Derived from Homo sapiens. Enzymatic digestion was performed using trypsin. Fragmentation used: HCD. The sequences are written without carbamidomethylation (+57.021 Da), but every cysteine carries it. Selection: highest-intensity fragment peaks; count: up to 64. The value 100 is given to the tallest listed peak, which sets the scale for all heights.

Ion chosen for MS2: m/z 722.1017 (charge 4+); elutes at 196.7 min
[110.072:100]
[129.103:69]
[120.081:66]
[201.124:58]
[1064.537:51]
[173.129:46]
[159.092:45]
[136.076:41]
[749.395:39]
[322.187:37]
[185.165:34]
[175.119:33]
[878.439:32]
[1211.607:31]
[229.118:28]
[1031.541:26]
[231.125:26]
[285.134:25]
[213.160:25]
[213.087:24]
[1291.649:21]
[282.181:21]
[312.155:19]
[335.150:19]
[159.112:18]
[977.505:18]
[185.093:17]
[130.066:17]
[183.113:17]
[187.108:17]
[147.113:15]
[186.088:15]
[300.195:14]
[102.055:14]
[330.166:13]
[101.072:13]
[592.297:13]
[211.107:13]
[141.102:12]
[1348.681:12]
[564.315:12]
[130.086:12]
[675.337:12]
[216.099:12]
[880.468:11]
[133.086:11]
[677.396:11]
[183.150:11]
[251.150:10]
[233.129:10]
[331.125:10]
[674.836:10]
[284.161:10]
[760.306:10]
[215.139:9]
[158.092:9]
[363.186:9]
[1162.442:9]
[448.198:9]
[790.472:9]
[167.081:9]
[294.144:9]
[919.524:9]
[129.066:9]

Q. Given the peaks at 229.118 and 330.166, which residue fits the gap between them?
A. Gap of 101.048 observed, consistent with residue mass 101.048 for threonine (T).

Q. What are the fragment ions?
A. 101.07 (Imm-Q), 102.06 (Imm-E), 110.07 (Imm-H), 120.08 (Imm-F), 158.09 (y1-17), 159.09 (Imm-W), 159.11 (SV-28 internal), 175.12 (y1), 186.09 (GQ internal), 187.11 (SV internal), 201.12 (a2), 211.11 (b2-18), 215.14 (LT internal), 216.10 (TN internal), 229.12 (b2), 251.15 (HL internal), 285.13 (HF internal), 312.16 (b3-18), 322.19 (y2), 330.17 (b3), 331.13 (TND internal), 564.32 (y4), 674.84 (y11^2), 675.34 (y11^2 13C), 749.40 (y6), 878.44 (y7), 977.51 (y8), 1064.54 (y9), 1211.61 (y10)

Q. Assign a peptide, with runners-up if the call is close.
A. {"N[Deamidated]LTNDWEDHLAVKHFSVEGQLEFR": "very strong"}

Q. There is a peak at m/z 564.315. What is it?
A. m/z 564.315 corresponds to y4, i.e. the last 4 residues (LEFR), charge 1+.

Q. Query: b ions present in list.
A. b2 and b3.

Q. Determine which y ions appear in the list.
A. y1, y2, y4, y6, y7, y8, y9, y10 and y11.

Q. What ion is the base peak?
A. Identity of m/z 110.072: Imm-H - the immonium ion of histidine.